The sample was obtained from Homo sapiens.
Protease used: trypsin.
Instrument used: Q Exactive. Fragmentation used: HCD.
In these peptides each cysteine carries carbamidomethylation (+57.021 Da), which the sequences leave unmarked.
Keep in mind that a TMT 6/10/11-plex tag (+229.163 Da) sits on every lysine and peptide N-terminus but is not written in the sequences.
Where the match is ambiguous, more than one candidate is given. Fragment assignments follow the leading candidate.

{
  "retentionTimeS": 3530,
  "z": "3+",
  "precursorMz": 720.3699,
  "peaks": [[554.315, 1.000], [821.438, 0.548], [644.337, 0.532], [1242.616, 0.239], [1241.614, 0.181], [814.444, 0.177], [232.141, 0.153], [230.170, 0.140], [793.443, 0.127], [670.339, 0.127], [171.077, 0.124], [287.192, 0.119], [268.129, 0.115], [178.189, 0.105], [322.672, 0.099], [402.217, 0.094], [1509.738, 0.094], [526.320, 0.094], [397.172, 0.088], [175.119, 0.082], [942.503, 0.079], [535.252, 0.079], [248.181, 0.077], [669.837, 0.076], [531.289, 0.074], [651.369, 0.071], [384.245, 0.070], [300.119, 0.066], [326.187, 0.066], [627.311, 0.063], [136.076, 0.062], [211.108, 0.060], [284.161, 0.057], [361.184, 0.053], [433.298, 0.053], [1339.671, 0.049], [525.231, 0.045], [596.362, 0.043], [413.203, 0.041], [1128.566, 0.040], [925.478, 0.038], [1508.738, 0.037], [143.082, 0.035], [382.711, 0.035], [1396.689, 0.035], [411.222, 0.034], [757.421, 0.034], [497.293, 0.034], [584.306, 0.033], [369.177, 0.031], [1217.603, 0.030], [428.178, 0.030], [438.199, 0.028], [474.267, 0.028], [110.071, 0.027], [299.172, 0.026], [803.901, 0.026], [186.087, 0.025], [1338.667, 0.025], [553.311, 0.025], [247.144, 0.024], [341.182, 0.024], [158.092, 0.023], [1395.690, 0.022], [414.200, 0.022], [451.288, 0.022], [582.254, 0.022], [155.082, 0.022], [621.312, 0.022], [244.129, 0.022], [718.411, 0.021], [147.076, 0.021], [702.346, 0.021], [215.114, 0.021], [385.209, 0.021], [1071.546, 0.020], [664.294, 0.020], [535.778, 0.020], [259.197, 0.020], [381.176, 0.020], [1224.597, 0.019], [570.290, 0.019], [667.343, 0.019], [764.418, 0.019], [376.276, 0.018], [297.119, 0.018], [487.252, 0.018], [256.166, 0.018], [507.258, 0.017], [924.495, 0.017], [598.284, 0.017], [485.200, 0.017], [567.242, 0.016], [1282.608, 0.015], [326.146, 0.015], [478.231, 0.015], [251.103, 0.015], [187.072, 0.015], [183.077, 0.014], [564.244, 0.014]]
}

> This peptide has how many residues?
Peptide length = 20 residues.

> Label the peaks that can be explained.
internal P(+15.99)G-CO (143.08), internal GP (155.08), y1-NH3 (158.09), internal P(+15.99)G (171.08), y1 (175.12), internal QG (186.09), internal GE (187.07), internal PP(+15.99) (211.11), y2-NH3 (215.11), intact tag (230.17), y2 (232.14), a1 (259.20), internal PP(+15.99)G (268.13), internal GLP(+15.99) (284.16), b1 (287.19), internal QGL (299.17), internal P(+15.99)GE (300.12), y6++ (322.67), internal GLP(+15.99)G (341.18), y3 (361.18), internal P(+15.99)GPP(+15.99) (381.18), b2 (384.25), internal PP(+15.99)GE (397.17), internal P(+15.99)GLE (413.20), internal P(+15.99)GEQ (428.18), internal P(+15.99)GPP(+15.99)G (438.20), y4 (474.27), internal PP(+15.99)GPP(+15.99) (478.23), internal P(+15.99)GEQG (485.20), b3 (497.29), internal PP(+15.99)GEQ (525.23), a4 (526.32), y5 (531.29), internal PP(+15.99)GPP(+15.99)G (535.25), b4 (554.32), internal P(+15.99)GPP(+15.99)GE (567.24), internal PP(+15.99)GEQG (582.25), internal P(+15.99)GEQGL (598.28), y12++ (621.31), y6-NH3 (627.31), y6 (644.34), b5 (651.37), y13++ (669.84), y7 (757.42), b6 (764.42), a7 (793.44), y8 (814.44), b7 (821.44), y9-H2O (924.50), y9-NH3 (925.48), y9 (942.50), y10 (1071.55), y11 (1128.57), b11 (1217.60), y12-NH3 (1224.60), y12 (1241.61), y12 iso1 (1242.62), y13 (1338.67), y14 (1395.69), y14 iso1 (1396.69), y15 (1508.74)

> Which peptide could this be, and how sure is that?
GPP(+15.99)GPP(+15.99)GPP(+15.99)GEQGLP(+15.99)GLEGR
Confidence: highly likely, 90%

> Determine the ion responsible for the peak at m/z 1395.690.
At m/z 1395.690 the ion is y14, which denotes the last 14 residues (GPPGEQGLPGLEGR), charge 1+.